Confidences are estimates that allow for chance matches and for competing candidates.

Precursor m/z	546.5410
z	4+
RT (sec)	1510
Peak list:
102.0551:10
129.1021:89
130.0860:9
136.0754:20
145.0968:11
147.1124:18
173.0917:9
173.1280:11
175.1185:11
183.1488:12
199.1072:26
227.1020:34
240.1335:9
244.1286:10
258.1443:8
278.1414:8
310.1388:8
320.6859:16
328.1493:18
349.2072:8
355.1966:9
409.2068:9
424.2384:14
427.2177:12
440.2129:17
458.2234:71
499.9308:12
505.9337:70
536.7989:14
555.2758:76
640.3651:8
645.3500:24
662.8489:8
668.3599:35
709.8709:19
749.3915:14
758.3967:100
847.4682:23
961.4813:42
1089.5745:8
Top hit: KEAEPIPETVKPEEKETTK (prob. 99%)
Molecular formula: C95H159N23O35
Monoisotopic mass: 2182.1369 Da
Share of listed intensity explained: 81%
Protein match: Mediator of RNA polymerase II transcription subunit 6 (MED6, O75586)
Residues: 209-227
Neutral mass: 2182.135 Da
Matched peaks: y1 147.1124, y3 349.2072, y8 961.4813, y9 1089.5745, y11 2+ 645.3500, y12 2+ 709.8709, y13 2+ 758.3967, y13 3+ 505.9337, b2 258.1443, b4 458.2234, b5 555.2758, b5 2+ 278.1414, b6 668.3599, y1-H2O 129.1021, y1-NH3 130.0860, y13-H2O 2+ 749.3915, b2-H2O 240.1335, b4-H2O 440.2129, a6 640.3651, internal EP-CO 199.1072, internal EP 227.1020, internal PET-H2O 310.1388, internal PET 328.1493, internal KPE 355.1966, internal PETV 427.2177, imm E 102.0551

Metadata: Species: Homo sapiens. The sample: method: strong cation exchange fractionation; extract: strong cation exchange peptide fraction; fraction: SCX fraction 4. For digestion, trypsin was used. Method used for fragmentation: HCD.